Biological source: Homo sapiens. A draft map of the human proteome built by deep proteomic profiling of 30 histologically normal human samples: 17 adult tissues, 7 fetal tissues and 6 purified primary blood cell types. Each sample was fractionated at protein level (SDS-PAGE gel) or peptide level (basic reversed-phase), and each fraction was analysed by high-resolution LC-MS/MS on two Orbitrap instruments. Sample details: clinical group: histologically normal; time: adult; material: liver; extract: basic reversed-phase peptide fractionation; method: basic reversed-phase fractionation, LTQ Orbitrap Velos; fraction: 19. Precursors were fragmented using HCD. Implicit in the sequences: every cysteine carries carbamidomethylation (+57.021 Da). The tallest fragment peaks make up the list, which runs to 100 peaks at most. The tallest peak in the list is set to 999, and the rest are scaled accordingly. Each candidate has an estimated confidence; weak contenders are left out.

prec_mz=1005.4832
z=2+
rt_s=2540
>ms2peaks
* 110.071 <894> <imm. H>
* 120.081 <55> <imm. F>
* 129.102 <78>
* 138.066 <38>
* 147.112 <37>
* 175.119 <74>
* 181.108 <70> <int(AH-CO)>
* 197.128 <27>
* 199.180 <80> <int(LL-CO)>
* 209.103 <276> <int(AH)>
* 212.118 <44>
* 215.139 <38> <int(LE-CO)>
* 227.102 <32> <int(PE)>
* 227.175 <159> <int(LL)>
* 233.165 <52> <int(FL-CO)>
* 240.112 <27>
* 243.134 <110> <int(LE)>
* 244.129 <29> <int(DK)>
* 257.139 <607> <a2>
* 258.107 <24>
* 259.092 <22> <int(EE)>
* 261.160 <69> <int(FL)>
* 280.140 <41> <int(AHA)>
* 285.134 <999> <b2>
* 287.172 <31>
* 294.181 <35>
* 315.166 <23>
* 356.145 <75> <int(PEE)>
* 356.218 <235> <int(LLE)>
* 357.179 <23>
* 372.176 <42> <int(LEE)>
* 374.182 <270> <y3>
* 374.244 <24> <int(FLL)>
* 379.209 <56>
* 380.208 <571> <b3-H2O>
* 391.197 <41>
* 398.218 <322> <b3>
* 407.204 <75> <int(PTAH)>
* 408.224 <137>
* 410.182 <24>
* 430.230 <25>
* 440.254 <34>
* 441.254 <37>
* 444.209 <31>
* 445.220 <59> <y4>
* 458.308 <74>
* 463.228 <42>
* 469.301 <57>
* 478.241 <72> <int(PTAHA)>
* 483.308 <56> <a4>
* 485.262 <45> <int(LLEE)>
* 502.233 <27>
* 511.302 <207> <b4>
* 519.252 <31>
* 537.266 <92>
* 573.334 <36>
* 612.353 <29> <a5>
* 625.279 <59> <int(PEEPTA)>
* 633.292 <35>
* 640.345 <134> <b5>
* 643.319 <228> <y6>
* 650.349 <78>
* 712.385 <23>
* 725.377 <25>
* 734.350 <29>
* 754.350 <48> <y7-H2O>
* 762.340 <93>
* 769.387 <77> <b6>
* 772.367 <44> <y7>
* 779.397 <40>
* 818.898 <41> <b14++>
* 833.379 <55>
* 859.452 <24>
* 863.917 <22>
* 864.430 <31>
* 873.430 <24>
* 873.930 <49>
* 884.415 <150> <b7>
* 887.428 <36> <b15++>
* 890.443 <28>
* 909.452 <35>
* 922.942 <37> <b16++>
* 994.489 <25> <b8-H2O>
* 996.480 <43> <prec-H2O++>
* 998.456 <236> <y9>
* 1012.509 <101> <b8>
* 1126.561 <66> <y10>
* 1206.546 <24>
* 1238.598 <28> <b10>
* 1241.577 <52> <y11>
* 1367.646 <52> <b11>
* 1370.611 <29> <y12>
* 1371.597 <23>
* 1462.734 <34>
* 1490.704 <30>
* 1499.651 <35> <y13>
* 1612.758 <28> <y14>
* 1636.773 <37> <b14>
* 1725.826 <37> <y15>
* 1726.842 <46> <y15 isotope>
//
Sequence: HFLLEEDKPEEPTAHAF [99%]
Precursor mass error: -0.6 ppm
Backbone bonds with an ion: 13 of 16
Species: Homo sapiens
Order not fixed by the main ion series: H1-F2, P9-E10, P12-T13